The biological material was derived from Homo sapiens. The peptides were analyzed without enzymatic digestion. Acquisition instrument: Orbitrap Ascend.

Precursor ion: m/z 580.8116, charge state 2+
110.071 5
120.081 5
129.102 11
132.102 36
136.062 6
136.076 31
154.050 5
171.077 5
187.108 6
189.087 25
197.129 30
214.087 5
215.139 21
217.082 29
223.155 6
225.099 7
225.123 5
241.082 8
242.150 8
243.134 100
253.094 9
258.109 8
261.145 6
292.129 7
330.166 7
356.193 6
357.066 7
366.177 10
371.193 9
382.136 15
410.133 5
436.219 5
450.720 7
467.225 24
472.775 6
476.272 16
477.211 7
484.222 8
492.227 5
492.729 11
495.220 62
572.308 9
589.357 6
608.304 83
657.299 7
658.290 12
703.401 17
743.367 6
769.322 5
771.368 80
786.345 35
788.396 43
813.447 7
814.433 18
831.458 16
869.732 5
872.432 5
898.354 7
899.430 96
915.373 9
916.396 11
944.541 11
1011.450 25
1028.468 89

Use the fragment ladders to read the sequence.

Precursor: m/z 580.8116; charge: 2+; neutral mass: 1159.609 Da.

y ions, from the C-terminus, starting at water plus a proton (19.018):
y1 132.102: +113.084 = L/I
y2 261.145: +129.043 = E
y4 476.272: +215.127 = possibly K + S (order not shown)
y5 589.357: +113.085 = L/I
y6 703.401: +114.044 = N
y7 831.458: +128.057 = Q
y8 944.541: +113.083 = L/I
Beyond the last y ion, up to the whole peptide (MH+): 216.07 = possibly C + L/I, or D + T, or E + S (order not shown)

Series: b; read from: N-terminus; start: a proton (1.007):
b2 217.082: +216.075 = possibly C + L/I, or D + T, or E + S (order not shown)
b3 330.166: +113.084 = L/I
b 813.447: +483.281 = unidentified residues
MH+ minus water minus the last b ion: 329.16 = unidentified residues

The complement of y 476.272 lies 128.10 from b 813.447: K
The complement of y 261.145 lies 87.03 from b 813.447: S

From these steps alone: (216.075 Da)LQNLKSEL. Leu and Ile weigh the same, so both are written L.

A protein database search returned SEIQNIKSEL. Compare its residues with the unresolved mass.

216.075 Da is SE, whose residues add up to 216.075.
Its calculated mass is 1159.608 Da, and the precursor gives 1159.609.

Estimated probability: 99%
Peak annotations:
- y1+, 132.102
- a2+, 189.087
- b2+, 217.082
- y2-H2O+, 243.134
- y2+, 261.145
- b3+, 330.166
- int(IQN), 356.193
- int(EIQ), 371.193
- y8++, 472.775
- y4+, 476.272
- y5+, 589.357
- y6+, 703.401
- b7+, 813.447
- y7-NH3+, 814.433
- y7+, 831.458
- y8+, 944.541
Probable second peptide in the scan: IEDHIYQEL, charge 2, m/z 580.29; its peaks: b4+ 495.220, b5+ 608.304, b6+ 771.368, b7+ 899.430, b8+ 1028.468